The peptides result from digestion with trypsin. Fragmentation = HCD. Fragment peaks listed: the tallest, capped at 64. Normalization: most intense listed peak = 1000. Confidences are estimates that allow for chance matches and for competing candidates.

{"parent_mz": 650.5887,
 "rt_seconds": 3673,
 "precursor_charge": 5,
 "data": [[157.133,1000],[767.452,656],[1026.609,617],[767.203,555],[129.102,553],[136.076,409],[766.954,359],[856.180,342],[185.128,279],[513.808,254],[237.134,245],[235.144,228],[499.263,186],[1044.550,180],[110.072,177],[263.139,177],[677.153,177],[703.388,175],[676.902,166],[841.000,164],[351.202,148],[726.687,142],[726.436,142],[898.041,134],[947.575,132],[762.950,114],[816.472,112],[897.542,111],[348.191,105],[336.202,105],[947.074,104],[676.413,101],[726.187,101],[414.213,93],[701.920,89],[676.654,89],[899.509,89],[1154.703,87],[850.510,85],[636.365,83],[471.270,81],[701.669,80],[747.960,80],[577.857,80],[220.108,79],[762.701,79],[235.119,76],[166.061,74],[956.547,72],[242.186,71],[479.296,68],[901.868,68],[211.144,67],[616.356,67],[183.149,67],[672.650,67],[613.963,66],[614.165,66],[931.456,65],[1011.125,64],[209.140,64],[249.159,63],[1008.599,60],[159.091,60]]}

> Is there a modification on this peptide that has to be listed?
Modifications to report: none.

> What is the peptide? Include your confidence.
ALYVVHPTSFIKVLWNILKPLISHKFGK, probability 0.99

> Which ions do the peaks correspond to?
110.07 is imm H, 129.10 is y1-H2O, 136.08 is imm Y, 157.13 is a2, 159.09 is imm W, 183.15 is int. PL-CO, 185.13 is b2, 209.14 is int. VH-CO, 211.14 is int. PL, 235.12 is int. HP, 235.14 is int. YV-CO, 237.13 is int. VH, 242.19 is int. IK, 263.14 is int. YV, 336.20 is int. VVH, 348.19 is b3, 351.20 is y3, 414.21 is int. LWN, 479.30 is y4, 499.26 is int. YVVH, 513.81 is y9 2+, 577.86 is y10 2+, 616.36 is y5, 676.41 is int. PLISHK, 703.39 is y6, 747.96 is y13 2+, 816.47 is y7, 841.00 is y14 2+, 856.18 is y22 3+, 897.54 is y15 2+, 898.04 is y15 2+ isotope, 901.87 is y23 3+, 947.07 is y16 2+, 947.58 is y16 2+ isotope, 1008.60 is y9-H2O, 1011.13 is y17 2+, 1026.61 is y9, 1154.70 is y10

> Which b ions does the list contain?
b2 and b3.

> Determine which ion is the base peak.
m/z 157.133: a2, the first 2 residues (AL), charge 1+, minus CO.